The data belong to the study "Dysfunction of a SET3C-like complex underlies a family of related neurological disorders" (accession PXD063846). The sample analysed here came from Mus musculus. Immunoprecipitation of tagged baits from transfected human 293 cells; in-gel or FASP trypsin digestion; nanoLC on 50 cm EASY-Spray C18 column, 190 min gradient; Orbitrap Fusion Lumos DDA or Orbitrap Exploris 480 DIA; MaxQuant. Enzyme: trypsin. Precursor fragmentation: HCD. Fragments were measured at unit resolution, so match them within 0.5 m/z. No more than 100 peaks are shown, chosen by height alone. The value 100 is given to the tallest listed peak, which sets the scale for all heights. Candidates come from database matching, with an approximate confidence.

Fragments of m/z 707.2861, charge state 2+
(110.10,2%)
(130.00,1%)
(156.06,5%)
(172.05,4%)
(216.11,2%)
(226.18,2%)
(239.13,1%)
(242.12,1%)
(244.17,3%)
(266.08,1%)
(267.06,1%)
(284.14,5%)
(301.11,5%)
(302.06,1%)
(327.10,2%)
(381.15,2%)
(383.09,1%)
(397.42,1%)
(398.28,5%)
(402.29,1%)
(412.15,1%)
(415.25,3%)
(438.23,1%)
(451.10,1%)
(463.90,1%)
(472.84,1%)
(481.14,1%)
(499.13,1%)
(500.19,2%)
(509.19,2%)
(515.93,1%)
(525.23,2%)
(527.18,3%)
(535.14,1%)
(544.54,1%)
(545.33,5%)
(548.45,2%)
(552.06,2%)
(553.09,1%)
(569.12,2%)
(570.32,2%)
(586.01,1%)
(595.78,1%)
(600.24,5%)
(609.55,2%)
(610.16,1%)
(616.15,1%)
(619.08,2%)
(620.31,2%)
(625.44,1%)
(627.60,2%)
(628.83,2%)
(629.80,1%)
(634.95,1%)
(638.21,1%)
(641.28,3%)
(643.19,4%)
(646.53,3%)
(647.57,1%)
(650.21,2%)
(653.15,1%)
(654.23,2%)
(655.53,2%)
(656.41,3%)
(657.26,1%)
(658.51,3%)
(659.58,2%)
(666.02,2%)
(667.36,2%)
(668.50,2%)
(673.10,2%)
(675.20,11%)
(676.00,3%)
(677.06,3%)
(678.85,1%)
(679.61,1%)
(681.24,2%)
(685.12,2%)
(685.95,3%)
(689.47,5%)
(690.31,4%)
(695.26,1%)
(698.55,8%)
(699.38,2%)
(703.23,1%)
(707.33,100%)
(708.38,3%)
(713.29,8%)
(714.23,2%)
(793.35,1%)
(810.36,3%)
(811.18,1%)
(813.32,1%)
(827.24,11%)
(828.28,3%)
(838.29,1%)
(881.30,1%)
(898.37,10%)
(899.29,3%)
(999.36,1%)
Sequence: NGENTANGEENGAH
Match probability: 99%
Formula: C53H80N20O26
Mass error: +1.7 ppm
Intensity explained: 27%
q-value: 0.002
Stretches of unproven order: N1-G2, G12-A13
Peak labels:
110.10	imm. H
156.06	y1
172.05	b2
266.08	y3-H2O
284.14	y3
301.11	b3
381.15	y4-NH3
398.28	y4
415.25	b4
499.13	b5-NH3
509.19	y5-H2O
527.18	y5
570.32	b6-NH3
656.41	y6
657.26	y6 isotope
695.26	y7-H2O
698.55	parent-H2O++
713.29	y7
714.23	y7 isotope
827.24	y8
828.28	y8 isotope
881.30	y9-NH3
898.37	y9
899.29	y9 isotope